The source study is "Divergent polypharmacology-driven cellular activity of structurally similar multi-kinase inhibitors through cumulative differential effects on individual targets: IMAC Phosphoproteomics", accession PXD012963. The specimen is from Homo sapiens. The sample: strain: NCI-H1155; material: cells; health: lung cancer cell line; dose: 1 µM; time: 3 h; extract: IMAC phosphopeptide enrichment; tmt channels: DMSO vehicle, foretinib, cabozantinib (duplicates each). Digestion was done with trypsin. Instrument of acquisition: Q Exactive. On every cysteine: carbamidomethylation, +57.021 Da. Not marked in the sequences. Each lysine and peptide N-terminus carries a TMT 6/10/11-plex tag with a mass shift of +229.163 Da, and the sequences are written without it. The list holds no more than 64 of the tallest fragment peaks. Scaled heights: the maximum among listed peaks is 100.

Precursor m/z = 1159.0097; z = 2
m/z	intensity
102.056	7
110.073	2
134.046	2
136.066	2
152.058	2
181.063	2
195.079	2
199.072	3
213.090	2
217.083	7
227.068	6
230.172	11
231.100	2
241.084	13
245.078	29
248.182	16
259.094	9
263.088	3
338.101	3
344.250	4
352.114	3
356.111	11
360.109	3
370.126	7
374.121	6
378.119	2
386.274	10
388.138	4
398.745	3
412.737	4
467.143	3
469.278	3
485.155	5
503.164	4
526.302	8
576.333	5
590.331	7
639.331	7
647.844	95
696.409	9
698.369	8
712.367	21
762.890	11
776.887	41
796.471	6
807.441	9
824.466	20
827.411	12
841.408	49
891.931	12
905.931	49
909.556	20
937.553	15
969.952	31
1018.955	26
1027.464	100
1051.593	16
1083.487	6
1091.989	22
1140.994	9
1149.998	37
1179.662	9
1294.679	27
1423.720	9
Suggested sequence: RYFQINQDEEEEEDED (prob. 99%)
Mods: only the fixed ones
Elemental formula: C94[13C]4H142N23[15N]O41
Theoretical neutral mass: 2315.9869 Da
Share of listed intensity explained: 67%
From protein: Large ribosomal subunit protein eL22 (RPL22, P35268)
Location: 113-128
Termini: one end was not made by the enzyme
Residues the ladder does not order: Y2-F3
Fragment ions: 102.056 imm. E, 134.046 y1, 230.172 whole tag, 231.100 internal EE-CO, 241.084 internal EE-H2O, 245.078 y2-H2O, 259.094 internal EE, 263.088 y2, 356.111 internal DEE-H2O, 360.109 y3-H2O, 370.126 internal EEE-H2O, 374.121 internal DEE, 378.119 y3, 386.274 b1, 388.138 internal EEE, 503.164 internal DEEE, 639.331 b8-NH3^2, 647.844 b8^2, 696.409 b3, 712.367 b9^2, 776.887 b10^2, 796.471 a4, 807.441 b4-NH3, 824.466 b4, 841.408 b11^2, 905.931 b12^2, 909.556 a5, 937.553 b5, 1018.955 b14-H2O^2, 1051.593 b6, 1083.487 b15-H2O^2, 1149.998 p-H2O^2, 1179.662 b7, 1294.679 b8, 1423.720 b9